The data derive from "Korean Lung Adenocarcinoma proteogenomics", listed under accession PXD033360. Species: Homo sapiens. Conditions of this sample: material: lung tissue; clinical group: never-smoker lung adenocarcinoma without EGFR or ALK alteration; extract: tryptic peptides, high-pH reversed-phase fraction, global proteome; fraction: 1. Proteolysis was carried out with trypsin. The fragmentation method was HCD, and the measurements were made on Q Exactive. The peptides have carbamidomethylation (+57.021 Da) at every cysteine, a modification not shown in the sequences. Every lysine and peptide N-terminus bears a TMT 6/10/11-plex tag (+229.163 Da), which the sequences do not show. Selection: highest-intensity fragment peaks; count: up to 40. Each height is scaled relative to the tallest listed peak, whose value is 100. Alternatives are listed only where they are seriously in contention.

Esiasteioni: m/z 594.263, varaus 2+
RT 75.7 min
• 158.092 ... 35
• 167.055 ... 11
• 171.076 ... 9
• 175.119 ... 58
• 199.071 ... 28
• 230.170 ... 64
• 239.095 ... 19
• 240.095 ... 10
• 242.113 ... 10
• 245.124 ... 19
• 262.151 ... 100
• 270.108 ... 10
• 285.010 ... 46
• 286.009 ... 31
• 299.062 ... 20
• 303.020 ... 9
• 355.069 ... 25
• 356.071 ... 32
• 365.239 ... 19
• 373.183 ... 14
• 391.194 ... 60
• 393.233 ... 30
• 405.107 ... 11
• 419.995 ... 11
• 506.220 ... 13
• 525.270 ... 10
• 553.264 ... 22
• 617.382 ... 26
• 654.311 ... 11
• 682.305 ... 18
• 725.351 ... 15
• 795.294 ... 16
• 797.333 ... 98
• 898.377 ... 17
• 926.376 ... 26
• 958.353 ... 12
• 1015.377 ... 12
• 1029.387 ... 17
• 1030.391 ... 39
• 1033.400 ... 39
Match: YCEDESR (99%)
Modifications: only the fixed ones
Molecular formula: C45[13C]4H75N12[15N]O19S
Theoretical neutral mass: 1186.5127 Da
Backbone bonds with an ion: 6 of 6
Source protein: Symplekin (SYMPK, Q92797)
Location: 685-691
Stretches of unproven order: none
Interpreted peaks:
158.092	y1-NH3+
175.119	y1+
230.170	cleaved tag
245.124	y2-NH3+
262.151	y2+
365.239	a1+
373.183	y3-H2O+
391.194	y3+
393.233	b1+
405.107	int. CED
506.220	y4+
525.270	a2+
553.264	b2+
654.311	a3+
682.305	b3+
795.294	y6+
797.333	b4+
898.377	a5+
926.376	b5+